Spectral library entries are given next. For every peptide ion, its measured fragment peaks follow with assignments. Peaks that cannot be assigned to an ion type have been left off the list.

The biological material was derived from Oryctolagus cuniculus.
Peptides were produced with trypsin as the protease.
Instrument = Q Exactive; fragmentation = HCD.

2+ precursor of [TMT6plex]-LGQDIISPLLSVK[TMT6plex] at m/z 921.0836
183.149 | 0.17 [internal PL-CO]
211.143 | 0.10 [internal PL]
230.170 | 1.00 [intact tag]
315.259 | 0.22 [a1]
343.253 | 0.33 [b1]
376.275 | 0.51 [y1]
400.274 | 0.09 [b2]
475.344 | 0.24 [y2]
500.339 | 0.06 [a3]
528.333 | 0.11 [b3]
562.375 | 0.33 [y3]
643.360 | 0.97 [b4]
675.459 | 0.17 [y4]
728.449 | 0.11 [a5]
756.445 | 0.44 [b5]
869.528 | 0.30 [b6]
885.593 | 0.31 [y6]
912.565 | 0.05 [p-NH3^2+]
938.544 | 0.14 [b7-H2O]
956.561 | 0.27 [b7]
972.625 | 0.21 [y7]
1085.708 | 0.11 [y8]
1138.694 | 0.08 [a9]
1166.694 | 0.08 [b9]
1198.794 | 0.06 [y9]
1279.776 | 0.11 [b10]
1295.804 | 0.06 [y10-H2O]
ID confidence: high, 99%

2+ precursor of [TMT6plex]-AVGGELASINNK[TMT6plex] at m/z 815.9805
230.170 | 1.00 [intact tag]
273.212 | 0.21 [a1]
301.207 | 0.47 [b1]
372.280 | 0.20 [a2]
376.274 | 0.16 [y1]
400.275 | 0.33 [b2]
457.298 | 0.12 [b3]
490.319 | 0.14 [y2]
604.361 | 0.22 [y3]
643.361 | 0.19 [b5]
756.443 | 0.14 [b6]
804.473 | 0.10 [y5]
806.968 | 0.09 [p-H2O^2+]
914.505 | 0.11 [b8]
988.599 | 0.10 [y7]
1330.734 | 0.12 [y11]
ID confidence: high, 99%

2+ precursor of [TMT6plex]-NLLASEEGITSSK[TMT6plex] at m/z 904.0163
230.170 | 1.00 [intact tag]
316.218 | 0.12 [a1]
344.214 | 0.56 [b1]
376.275 | 0.30 [y1]
429.302 | 0.39 [a2]
457.296 | 0.50 [b2]
463.306 | 0.15 [y2]
550.338 | 0.15 [y3]
570.381 | 0.64 [b3]
641.418 | 0.21 [b4]
651.386 | 0.21 [y4]
728.447 | 0.14 [b5]
764.474 | 0.09 [y5]
821.490 | 0.20 [y6]
950.523 | 0.13 [y7]
986.536 | 0.11 [b7]
1166.607 | 0.26 [y9]
1237.635 | 0.23 [y10]
1350.721 | 0.14 [y11]
ID confidence: high, 99%